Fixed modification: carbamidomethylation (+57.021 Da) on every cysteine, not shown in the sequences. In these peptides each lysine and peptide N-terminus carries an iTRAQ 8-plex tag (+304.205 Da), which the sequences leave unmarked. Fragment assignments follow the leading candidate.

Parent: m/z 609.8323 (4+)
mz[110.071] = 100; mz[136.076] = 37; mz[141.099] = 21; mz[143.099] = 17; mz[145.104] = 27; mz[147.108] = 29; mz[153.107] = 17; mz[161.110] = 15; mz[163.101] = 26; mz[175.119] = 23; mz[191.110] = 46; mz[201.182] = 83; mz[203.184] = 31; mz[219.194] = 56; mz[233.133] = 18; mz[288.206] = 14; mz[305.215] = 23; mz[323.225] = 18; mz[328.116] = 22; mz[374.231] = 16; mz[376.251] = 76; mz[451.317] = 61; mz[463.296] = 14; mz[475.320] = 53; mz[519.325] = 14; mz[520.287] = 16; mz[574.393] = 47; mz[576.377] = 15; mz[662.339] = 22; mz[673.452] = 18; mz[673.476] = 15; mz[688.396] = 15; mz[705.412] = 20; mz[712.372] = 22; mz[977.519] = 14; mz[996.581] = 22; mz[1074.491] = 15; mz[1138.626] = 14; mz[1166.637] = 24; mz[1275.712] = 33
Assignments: 451.317: y1 | 376.251: b1 | 1166.637: b7 | 1138.626: a7 | 110.071: imm(H) | 305.215: tag ion
Sequences that fit:
* AFPFRDQHFFASTEK (confidence 60%)
* something unlisted (confidence 40%)
Measured neutral mass: 2435.300 Da

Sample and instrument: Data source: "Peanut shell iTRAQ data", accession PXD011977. Organism(s): Arachis hypogaea. The sample: run type: fraction series; material: shell; extract: high-pH reversed-phase peptide fraction; itraq channels: mixed treatment conditions. Digest: trypsin. For these measurements the instrument was TripleTOF 5600.